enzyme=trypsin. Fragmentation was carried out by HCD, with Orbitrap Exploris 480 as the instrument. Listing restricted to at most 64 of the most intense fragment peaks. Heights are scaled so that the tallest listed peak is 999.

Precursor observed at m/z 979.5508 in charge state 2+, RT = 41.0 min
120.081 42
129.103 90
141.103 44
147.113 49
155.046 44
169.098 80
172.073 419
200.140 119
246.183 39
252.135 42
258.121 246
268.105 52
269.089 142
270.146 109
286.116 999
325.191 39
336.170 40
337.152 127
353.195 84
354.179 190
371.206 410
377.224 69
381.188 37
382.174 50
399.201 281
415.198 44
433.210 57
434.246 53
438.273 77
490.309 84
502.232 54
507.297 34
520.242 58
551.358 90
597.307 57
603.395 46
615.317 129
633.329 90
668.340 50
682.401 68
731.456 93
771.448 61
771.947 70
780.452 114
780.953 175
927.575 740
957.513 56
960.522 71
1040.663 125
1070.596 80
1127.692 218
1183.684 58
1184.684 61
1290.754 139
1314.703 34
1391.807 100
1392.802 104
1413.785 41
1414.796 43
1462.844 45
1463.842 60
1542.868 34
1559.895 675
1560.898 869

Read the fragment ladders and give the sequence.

The precursor ion at m/z 979.5508 carries charge 2+, so its neutral mass is 1957.087 Da.

Reading from the C-terminal end, the y series starts at water plus a proton (19.018):
y1 147.113: +128.095 = K
y2 246.183: +99.070 = V
y3 377.224: +131.041 = M
y4 490.309: +113.085 = L/I
y5 603.395: +113.086 = L/I
y 731.456: +128.061 = tentatively Q, or A + G, order unknown
y 927.575: +196.119 = tentatively P + V, order unknown
y 1040.663: +113.088 = L/I
y 1127.692: +87.029 = S
y 1290.754: +163.062 = Y
y 1391.807: +101.053 = T
y 1462.844: +71.037 = A
y 1559.895: +97.051 = P
From the final y ion to the whole peptide (MH+): 398.20 = residues not identified by this step

b series, read from the N-terminus, starting from a proton (1.007):
b2 172.073: +171.066 = tentatively G + N, order unknown
b3 286.116: +114.043 = N
b4 399.201: +113.085 = L/I
b 668.340: +269.139 = residues not identified by this step

Partial sequence: [gap 171.066]NLPATYSL[gap 196.119][gap 128.061]LLMVK. Any L could be I.

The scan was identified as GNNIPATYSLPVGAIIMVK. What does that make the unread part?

The gap of 171.066 is GN, calculated 171.064.
The gap of 196.119 is PV, calculated 196.121.
The gap of 128.061 is GA, calculated 128.059.
Calculated mass 1957.071 Da; observed 1957.087 Da.

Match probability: 99%
Explained peaks: {"b3": 286.116, "y15 13C": 1560.898, "y9": 927.575, "y15": 1559.895, "b2": 172.073, "a4": 371.206, "b4": 399.201, "a3": 258.121, "y11": 1127.692, "y15 2+ 13C": 780.953, "b3-NH3": 269.089, "y12": 1290.754, "y10": 1040.663, "y15 2+": 780.452, "int. PAT": 270.146, "y13 13C": 1392.802, "y13": 1391.807, "y7": 731.456, "y1-H2O": 129.103, "int. PVGAII": 551.358, "int. PATYSL": 633.329, "y4": 490.309, "int. PA": 169.098, "int. PVGAI": 438.273, "y15-H2O 2+ 13C": 771.947, "y3": 377.224, "y15-H2O 2+": 771.448, "y14 13C": 1463.842, "int. PATYS": 520.242, "int. PATY": 433.210, "b3-H2O": 268.105, "b4-NH3": 382.174, "b7": 668.340, "y1": 147.113, "y5": 603.395, "y14": 1462.844, "b2-NH3": 155.046, "int. PA-CO": 141.103, "int. PAT-H2O": 252.135, "y2": 246.183, "int. NIP": 325.191, "b4-H2O": 381.188, "y15-NH3": 1542.868}